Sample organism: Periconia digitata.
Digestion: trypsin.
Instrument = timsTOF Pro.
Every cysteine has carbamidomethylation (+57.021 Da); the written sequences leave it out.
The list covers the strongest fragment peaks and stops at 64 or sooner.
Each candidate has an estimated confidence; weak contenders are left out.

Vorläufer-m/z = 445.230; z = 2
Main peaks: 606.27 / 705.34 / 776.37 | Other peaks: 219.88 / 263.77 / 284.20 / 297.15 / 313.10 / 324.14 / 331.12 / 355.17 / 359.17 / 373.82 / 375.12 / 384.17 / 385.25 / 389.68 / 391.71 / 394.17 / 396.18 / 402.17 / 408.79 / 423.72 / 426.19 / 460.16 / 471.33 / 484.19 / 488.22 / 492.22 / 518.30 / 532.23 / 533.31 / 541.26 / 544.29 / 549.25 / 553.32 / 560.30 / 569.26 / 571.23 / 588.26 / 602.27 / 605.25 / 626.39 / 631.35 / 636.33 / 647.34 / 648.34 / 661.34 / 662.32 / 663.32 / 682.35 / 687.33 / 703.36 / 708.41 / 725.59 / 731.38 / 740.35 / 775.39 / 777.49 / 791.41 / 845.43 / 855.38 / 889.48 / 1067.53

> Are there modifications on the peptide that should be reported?
Negative.

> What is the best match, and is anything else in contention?
LAVGGSEEK
Match confidence: 0.95

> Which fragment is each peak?
549.25 = y5; 606.27 = y6; 705.34 = y7; 776.37 = y8; 284.20 = b3; 588.26 = y6-H2O; 687.33 = y7-H2O

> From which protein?
Altered inheritance of mitochondria protein 21 (PDIGIT_LOCUS13739, A0A9W4USB4), residues 983 to 991.